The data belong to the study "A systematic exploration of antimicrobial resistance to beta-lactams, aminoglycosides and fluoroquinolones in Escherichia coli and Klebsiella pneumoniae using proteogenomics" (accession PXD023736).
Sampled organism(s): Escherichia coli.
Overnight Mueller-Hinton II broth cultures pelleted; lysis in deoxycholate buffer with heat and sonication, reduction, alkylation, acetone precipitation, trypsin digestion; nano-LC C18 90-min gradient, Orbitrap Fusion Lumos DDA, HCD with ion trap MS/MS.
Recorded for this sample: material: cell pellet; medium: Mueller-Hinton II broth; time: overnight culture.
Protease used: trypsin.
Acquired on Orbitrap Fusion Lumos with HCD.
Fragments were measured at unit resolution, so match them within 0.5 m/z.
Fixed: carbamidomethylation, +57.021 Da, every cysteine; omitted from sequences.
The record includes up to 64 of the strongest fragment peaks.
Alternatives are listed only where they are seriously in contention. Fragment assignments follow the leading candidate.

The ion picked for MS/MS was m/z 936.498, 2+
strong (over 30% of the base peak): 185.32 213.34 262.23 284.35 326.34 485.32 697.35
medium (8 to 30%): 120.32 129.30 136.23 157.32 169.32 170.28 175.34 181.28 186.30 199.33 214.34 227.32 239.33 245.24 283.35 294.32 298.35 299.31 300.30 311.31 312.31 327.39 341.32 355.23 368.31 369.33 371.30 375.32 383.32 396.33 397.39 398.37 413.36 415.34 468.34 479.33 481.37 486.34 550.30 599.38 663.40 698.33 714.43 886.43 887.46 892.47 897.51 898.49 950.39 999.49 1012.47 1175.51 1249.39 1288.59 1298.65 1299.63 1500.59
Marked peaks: {"294.32": "y2 +M[Oxidation]K", "479.33": "y4 +GQ", "550.30": "y5 +A", "663.40": "y6 +L", "950.39": "y9 +GDD", "213.34": "b2 +IV", "326.34": "b3 +L", "397.39": "b4 +A", "185.32": "a2", "298.35": "a3", "369.33": "a4"}
Putative IDs:
#1 IVLALGGNALGDDLAGQM[Oxidation]K (0.90)
Monoisotopic mass: 1870.9822 Da; Share of listed intensity explained: 27%; Protein's organism: Escherichia coli; Observed mass: 1870.981 Da; Order taken from the database: I1-V2, L5-L10, G11-D13, G16-Q17, M18-K19